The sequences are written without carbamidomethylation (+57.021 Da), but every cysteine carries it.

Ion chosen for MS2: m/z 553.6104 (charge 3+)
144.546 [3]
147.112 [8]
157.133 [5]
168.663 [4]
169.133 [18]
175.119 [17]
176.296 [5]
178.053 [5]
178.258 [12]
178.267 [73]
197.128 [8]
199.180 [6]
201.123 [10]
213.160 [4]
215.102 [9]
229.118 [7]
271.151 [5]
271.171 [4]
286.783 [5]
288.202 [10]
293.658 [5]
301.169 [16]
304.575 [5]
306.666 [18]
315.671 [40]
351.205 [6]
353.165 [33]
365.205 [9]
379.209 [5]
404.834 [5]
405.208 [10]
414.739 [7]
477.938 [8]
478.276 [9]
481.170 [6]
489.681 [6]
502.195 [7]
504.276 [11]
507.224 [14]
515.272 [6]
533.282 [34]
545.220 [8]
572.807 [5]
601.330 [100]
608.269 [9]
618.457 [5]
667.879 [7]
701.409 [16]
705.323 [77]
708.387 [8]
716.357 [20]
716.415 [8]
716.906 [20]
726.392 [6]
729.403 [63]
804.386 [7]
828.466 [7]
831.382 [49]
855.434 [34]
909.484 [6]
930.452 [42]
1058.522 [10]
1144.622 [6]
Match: LHQVTFEVPTCE[Methyl]GK
Probability: 85%
Modifications: methylation on E12 | Formula: C73H115N19O23S | Explained intensity: 22% | Cleavages seen: 8 of 13 | Neutral mass: 1657.809 Da
Peaks accounted for: 705.323 = y6 | 855.434 = b7 | 353.165 = y6^2 | 507.224 = y4 | 478.276 = b4 | 608.269 = y5 | 708.387 = b6-H2O | 147.112 = y1 | 804.386 = y7 | 502.195 = internal PTCE[Methyl] | 726.392 = b6 | 379.209 = b3

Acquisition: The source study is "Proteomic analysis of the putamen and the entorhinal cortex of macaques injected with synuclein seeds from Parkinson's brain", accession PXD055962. Sample details: organism: Papio (baboon). The digesting enzyme was trypsin. The instrument was Orbitrap Fusion Lumos, and the fragmentation method was HCD.